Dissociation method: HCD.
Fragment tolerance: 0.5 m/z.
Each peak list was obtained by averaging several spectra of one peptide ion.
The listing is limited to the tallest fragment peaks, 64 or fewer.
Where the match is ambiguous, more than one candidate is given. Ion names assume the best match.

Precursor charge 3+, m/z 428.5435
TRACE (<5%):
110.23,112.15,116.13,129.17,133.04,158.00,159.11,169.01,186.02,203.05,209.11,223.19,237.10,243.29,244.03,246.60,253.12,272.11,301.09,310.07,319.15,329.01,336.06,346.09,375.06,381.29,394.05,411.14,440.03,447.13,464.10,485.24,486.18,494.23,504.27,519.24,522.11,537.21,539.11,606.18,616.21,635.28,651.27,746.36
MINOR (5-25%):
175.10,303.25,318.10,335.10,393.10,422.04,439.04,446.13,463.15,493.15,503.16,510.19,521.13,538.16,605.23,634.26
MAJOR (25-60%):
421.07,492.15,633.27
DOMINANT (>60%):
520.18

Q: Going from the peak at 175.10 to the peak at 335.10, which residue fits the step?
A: A difference of 160.00 is observed; it matches cysteine (C) with carbamidomethylation, residue mass 160.03.

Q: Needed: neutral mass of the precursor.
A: From (m/z − 1.00728) × 3 we get 1282.609 Da.

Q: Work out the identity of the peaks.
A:
169.01 → b2-H2O
175.10 → y1
318.10 → y2-NH3
335.10 → y2
421.07 → b4-H2O
422.04 → b4-H2O isotope
439.04 → b4
440.03 → b4 isotope
446.13 → y3-NH3
463.15 → y3
464.10 → y3 isotope
492.15 → y8^2
503.16 → y4-NH3
504.27 → y4-NH3 isotope
520.18 → y4
521.13 → y4 isotope
538.16 → b5
539.11 → b5 isotope
633.27 → y5
634.26 → y5 isotope
651.27 → b6

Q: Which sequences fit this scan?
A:
- EGDHVIIGQC[Carbamidomethyl]R, probability 99%

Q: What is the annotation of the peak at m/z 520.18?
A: m/z 520.18 = y4; the last 4 residues (GQCR), charge 1+.

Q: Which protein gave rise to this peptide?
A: Small ribosomal subunit protein uS17 (RPS11, P25460), residues 120 to 130.